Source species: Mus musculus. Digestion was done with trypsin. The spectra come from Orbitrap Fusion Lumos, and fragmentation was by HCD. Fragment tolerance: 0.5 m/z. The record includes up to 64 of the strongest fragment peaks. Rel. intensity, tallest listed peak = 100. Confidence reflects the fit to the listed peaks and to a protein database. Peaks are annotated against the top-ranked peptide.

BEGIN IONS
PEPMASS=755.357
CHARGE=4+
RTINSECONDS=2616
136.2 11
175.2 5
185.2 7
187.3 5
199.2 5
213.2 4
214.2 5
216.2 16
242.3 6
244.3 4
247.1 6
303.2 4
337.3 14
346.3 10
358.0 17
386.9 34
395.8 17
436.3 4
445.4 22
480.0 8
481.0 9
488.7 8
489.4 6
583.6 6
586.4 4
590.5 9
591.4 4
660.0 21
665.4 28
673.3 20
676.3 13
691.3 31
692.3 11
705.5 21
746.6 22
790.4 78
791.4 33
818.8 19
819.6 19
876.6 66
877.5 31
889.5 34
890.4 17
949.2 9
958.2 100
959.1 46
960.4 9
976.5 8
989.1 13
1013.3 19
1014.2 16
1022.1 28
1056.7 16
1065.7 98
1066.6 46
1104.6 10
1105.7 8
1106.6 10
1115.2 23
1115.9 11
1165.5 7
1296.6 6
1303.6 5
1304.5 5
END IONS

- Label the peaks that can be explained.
  175.2	y1
303.2	y2
665.4	y5
1165.5	y9
583.6	y9^2+
705.5	y11^2+
818.8	y13^2+
876.6	y14^2+
958.2	y15^2+
1022.1	y16^2+
1065.7	y17^2+
1115.2	y18^2+
590.5	b5
691.3	b6
346.3	b6^2+
790.4	b7
395.8	b7^2+
889.5	b8
445.4	b8^2+
976.5	b9
488.7	b9^2+
1104.6	b10
1056.7	y17-H2O^2+
673.3	b6-H2O
136.2	imm. Y
591.4	b5 iso1
692.3	b6 iso1
791.4	b7 iso1
890.4	b8 iso1
1105.7	b10 iso1

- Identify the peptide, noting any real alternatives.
  RQSSMTVVSQYDNLEDYHSLPQHQR 0.99